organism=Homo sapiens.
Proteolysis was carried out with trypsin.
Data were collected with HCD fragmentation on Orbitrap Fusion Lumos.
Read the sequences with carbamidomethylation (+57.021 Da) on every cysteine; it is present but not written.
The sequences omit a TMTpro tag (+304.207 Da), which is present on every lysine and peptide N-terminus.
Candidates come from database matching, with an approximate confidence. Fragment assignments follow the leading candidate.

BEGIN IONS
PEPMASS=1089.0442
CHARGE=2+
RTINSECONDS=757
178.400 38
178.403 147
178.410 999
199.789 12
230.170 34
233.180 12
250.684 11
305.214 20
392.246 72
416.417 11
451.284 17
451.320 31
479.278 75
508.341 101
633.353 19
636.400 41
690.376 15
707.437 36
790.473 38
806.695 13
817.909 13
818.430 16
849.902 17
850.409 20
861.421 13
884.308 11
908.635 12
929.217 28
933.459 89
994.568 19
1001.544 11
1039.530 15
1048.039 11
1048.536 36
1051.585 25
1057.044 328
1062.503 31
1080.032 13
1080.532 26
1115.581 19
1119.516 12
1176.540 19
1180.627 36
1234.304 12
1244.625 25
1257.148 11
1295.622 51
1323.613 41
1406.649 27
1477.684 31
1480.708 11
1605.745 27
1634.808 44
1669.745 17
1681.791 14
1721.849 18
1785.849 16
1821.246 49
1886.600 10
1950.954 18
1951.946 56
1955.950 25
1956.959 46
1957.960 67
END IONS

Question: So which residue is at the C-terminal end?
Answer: Lysine (K)

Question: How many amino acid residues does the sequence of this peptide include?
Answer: 16 residues.

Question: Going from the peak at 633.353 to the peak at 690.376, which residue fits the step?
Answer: Between the peaks lies a gap of 57.023, matching glycine (G), for which the residue mass is 57.021.

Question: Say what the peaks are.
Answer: 451.320: y1; 508.341: y2; 636.400: y3; 707.437: y4; 1001.544: y6; 1115.581: y8; 1244.625: y9; 849.902: y14(2+); 1785.849: y15; 392.246: b1; 479.278: b2; 633.353: b4; 690.376: b5; 818.430: b6; 933.459: b7; 1062.503: b8; 1119.516: b9; 1176.540: b10; 1323.613: b11; 1669.745: b14; 790.473: y5-64; 994.568: y7-64; 1051.585: y8-64; 1180.627: y9-64; 1634.808: y14-64; 1681.791: y14-17; 817.909: y14-64(2+); 1721.849: y15-64; 1406.649: b12-64; 1477.684: b13-64; 1605.745: b14-64; 451.284: a2; 1295.622: a11; 1057.044: precursor-64(2+); 1080.032: precursor-18(2+); 1080.532: precursor-17(2+); 305.214: whole tag; 850.409: y14(2+) iso1

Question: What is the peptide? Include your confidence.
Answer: SSPGGQDEGGFM(+15.99)AQGK
P(correct): 0.99

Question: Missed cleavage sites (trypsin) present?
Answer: No missed sites.

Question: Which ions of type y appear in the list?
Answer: y1, y2, y3, y4, y6, y8, y9, y14 and y15.

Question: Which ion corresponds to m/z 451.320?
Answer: The peak at m/z 451.320 is assigned to y1, which represents the last residue (K), charge 1+.